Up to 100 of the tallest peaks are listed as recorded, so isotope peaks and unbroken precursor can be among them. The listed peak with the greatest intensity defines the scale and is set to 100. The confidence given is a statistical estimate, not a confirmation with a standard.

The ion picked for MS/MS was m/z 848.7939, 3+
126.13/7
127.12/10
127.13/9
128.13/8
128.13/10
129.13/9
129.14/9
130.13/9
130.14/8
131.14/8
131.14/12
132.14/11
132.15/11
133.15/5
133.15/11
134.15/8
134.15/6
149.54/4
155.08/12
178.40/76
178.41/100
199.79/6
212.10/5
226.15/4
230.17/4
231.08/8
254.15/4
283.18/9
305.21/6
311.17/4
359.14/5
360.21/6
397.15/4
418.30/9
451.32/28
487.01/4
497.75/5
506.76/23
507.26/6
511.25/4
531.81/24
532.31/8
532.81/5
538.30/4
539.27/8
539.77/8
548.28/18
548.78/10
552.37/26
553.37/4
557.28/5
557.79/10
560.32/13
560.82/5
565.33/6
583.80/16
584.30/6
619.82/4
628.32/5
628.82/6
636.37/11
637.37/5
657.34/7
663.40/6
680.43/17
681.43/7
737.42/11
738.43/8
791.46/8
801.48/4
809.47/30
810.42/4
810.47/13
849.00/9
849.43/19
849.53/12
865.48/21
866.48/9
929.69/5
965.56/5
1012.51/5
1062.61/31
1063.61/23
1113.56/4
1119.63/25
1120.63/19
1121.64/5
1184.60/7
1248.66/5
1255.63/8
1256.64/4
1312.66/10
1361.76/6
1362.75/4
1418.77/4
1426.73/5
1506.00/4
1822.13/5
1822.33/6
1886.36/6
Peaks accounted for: 451.32 = y1, 552.37 = y2, 680.43 = y3, 809.47 = y4, 965.56 = y6, 1062.61 = y7, 531.81 = y7^2, 1119.63 = y8, 560.32 = y8^2, 418.30 = b1, 565.33 = b2, 636.37 = b3, 737.42 = b4, 865.48 = b5, 1012.51 = b6, 1113.56 = b7, 1184.60 = b8, 1255.63 = b9, 1312.66 = b10, 663.40 = y3-NH3, 791.46 = y4-H2O, 801.48 = b5-CH4SO, 1248.66 = b10-CH4SO, 1418.77 = b12-CH4SO, 212.10 = internal-GPG, 254.15 = internal-PGV, 311.17 = internal-GPGV, 511.25 = internal-PGVEQ, 305.21 = whole tag, 126.13 = tag reporter, 127.12 = tag reporter, 127.13 = tag reporter, 128.13 = tag reporter, 128.13 = tag reporter, 129.13 = tag reporter, 129.14 = tag reporter, 130.13 = tag reporter, 130.14 = tag reporter, 131.14 = tag reporter, 131.14 = tag reporter, 132.14 = tag reporter, 132.15 = tag reporter, 133.15 = tag reporter, 133.15 = tag reporter, 134.15 = tag reporter, 134.15 = tag reporter, 532.31 = y7^2 isotope, 532.81 = y7^2 2nd isotope, 553.37 = y2 isotope, 560.82 = y8^2 isotope, 637.37 = b3 isotope, 681.43 = y3 isotope, 738.43 = b4 isotope, 810.47 = y4 isotope, 866.48 = b5 isotope, 1063.61 = y7 isotope, 1120.63 = y8 isotope, 1121.64 = y8 2nd isotope, 1256.64 = b9 isotope
Match: (tmtpro)-LM(ox)ATQM(ox)TAAGLGPGVEQTK(tmtpro)
Match confidence: 99%
Mods: a TMTpro tag on the N-terminus, oxidation on M2, oxidation on M6 and a TMTpro tag on K19
Molecular formula: C96[13C]14H188N24[15N]4O35S2
Calculated monoisotopic mass: 2543.3584 Da
Precursor error: +0.6 ppm
Explained intensity: 57%
Backbone bonds with an ion: 17 of 18
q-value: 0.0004
Species: Homo sapiens
Neutral mass: 2543.360 Da

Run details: Sample origin: Homo sapiens. Experimental condition: strain: HCT116; material: cell lysate; extract: soluble fraction after 48-58 °C heat gradient; multiplexed treatments: water control, O-acetyl-ADP-ribose, ADP-ribose, nicotinamide, NAD, AMP (1 mM each). Cleaved with trypsin. Instrument: Orbitrap Fusion Lumos (fragmentation by HCD).